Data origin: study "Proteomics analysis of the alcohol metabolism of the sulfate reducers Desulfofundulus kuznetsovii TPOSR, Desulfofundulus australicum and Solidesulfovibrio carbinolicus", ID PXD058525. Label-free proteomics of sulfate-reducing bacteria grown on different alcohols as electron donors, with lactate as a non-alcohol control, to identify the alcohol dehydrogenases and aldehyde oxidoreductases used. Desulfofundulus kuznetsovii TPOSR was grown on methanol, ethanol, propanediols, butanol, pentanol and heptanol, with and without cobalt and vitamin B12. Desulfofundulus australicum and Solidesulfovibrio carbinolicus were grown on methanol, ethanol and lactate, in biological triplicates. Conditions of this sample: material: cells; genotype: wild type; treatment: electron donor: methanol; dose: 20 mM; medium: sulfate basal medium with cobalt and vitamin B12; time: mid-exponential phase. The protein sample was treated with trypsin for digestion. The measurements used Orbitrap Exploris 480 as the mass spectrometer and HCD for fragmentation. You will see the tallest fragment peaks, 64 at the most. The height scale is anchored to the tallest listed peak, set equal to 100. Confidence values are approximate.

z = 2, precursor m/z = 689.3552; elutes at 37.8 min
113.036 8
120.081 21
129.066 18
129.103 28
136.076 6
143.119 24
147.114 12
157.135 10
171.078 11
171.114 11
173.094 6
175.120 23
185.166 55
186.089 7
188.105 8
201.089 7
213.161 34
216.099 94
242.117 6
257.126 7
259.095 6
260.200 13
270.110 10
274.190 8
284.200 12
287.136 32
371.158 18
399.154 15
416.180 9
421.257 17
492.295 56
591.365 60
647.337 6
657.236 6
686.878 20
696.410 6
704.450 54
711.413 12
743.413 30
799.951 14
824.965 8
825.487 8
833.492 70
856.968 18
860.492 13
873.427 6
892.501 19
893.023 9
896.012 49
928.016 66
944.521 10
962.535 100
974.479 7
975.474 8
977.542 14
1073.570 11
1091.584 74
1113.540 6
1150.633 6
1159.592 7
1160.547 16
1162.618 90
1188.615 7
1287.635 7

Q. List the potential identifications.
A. TNAEEELVAFVR (prob. 99%)

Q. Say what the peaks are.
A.
imm F 120.081
int VA-CO 143.119
int VA 171.114
int AE-CO 173.094
y1 175.120
int LV-CO 185.166
int NA 186.089
a2 188.105
int AE 201.089
int LV 213.161
b2 216.099
int EE 259.095
b3-NH3 270.110
y2 274.190
int LVA 284.200
b3 287.136
b4-NH3 399.154
b4 416.180
y3 421.257
y4 492.295
y5 591.365
b6-NH3 657.236
y6 704.450
y7 833.492
y8-H2O 944.521
y8 962.535
y9-H2O 1073.570
y9 1091.584
y10 1162.618

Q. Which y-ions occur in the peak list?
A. y1, y2, y3, y4, y5, y6, y7, y8, y9 and y10.

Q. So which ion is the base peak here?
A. The peak at m/z 962.535 comes from y8, that is, the last 8 residues (EELVAFVR), charge 1+.

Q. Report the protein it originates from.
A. Uncharacterized protein (C3Y92_05220, A0A4P6HJN2, Solidesulfovibrio carbinolicus), residues 177 to 188.